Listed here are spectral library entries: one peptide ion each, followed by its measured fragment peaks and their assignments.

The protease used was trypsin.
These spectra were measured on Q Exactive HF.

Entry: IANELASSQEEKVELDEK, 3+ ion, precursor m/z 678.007
120.081 [0.33]
127.087 [0.07]
129.102 [1.00] <y1-H2O>
129.112 [0.08]
130.050 [0.09]
130.087 [0.15] <y1-NH3>
136.076 [0.65]
141.102 [0.13]
147.075 [0.06]
147.113 [0.25] <y1>
156.077 [0.12]
157.097 [0.07]
157.133 [0.26] <a2>
159.077 [0.12]
159.092 [0.07]
169.097 [0.09]
171.076 [0.09]
173.129 [0.06]
175.119 [0.17]
185.092 [0.08]
185.129 [0.15] <b2>
185.165 [0.07]
186.087 [0.12]
187.108 [0.06]
199.072 [0.10]
199.108 [0.10]
201.087 [0.07]
201.124 [0.12]
212.103 [0.09]
215.139 [0.06]
216.062 [0.16]
216.098 [0.17]
226.118 [0.15]
235.144 [0.28]
240.134 [0.11]
243.135 [0.07]
244.093 [0.26]
249.099 [0.09]
258.145 [0.23] <y2-H2O>
264.135 [0.06]
276.155 [0.17] <y2>
282.145 [0.06] <b3-NH3>
299.172 [0.07] <b3>
302.811 [0.18]
315.131 [0.09] <ANE internal>
357.177 [0.12] <NEL internal>
383.195 [0.09]
391.184 [0.09] <y3>
400.217 [0.07] <a4>
416.262 [0.06]
428.213 [0.12] <b4>
531.260 [0.06]
627.266 [0.06]
633.304 [0.08] <y5>
644.368 [0.09]
732.381 [0.09] <y6>
759.401 [0.11]
760.393 [0.07]
789.419 [0.07]
830.432 [0.07]
913.469 [0.07]
989.506 [0.08] <y8>
1028.493 [0.13]
1491.708 [0.07] <y13>
Confidence in the match: secure

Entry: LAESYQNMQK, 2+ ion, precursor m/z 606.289
120.081 [0.18]
129.066 [0.11]
129.102 [1.00] <y1-H2O>
129.112 [0.10]
130.049 [0.09]
130.087 [0.14] <y1-NH3>
136.063 [0.09]
136.075 [0.53] <Imm-Y>
136.085 [0.07]
141.102 [0.09]
143.118 [0.09]
147.113 [0.17] <y1>
152.056 [0.07]
155.082 [0.15]
156.077 [0.08]
157.110 [0.08]
157.134 [0.57] <a2>
158.092 [0.08]
171.077 [0.07]
171.113 [0.09]
173.093 [0.28]
173.129 [0.14]
175.119 [0.38]
185.129 [0.45] <b2>
188.070 [0.06]
195.090 [0.07]
199.108 [0.06]
201.087 [0.16]
215.138 [0.07]
217.083 [0.07]
222.123 [0.06]
223.108 [0.09]
224.107 [0.06]
225.098 [0.08]
226.119 [0.13]
226.155 [0.08]
240.134 [0.12]
241.081 [0.06]
243.108 [0.08]
244.165 [0.08]
255.146 [0.06]
257.162 [0.06] <y2-H2O>
258.144 [0.18] <y2-NH3>
270.110 [0.06]
272.171 [0.08]
275.171 [0.10] <y2>
292.130 [0.08]
361.198 [0.20]
374.151 [0.08] <QNM internal>
399.210 [0.08]
406.215 [0.10] <y3>
441.768 [0.07]
491.733 [0.06]
520.253 [0.16] <y4>
528.247 [0.08]
543.327 [0.08]
590.324 [0.09]
630.298 [0.08]
631.290 [0.10] <y5-NH3>
641.336 [0.15]
811.380 [0.09] <y6>
818.411 [0.11]
898.397 [0.11] <y7>
1098.491 [0.08] <y9>
Confidence in the match: secure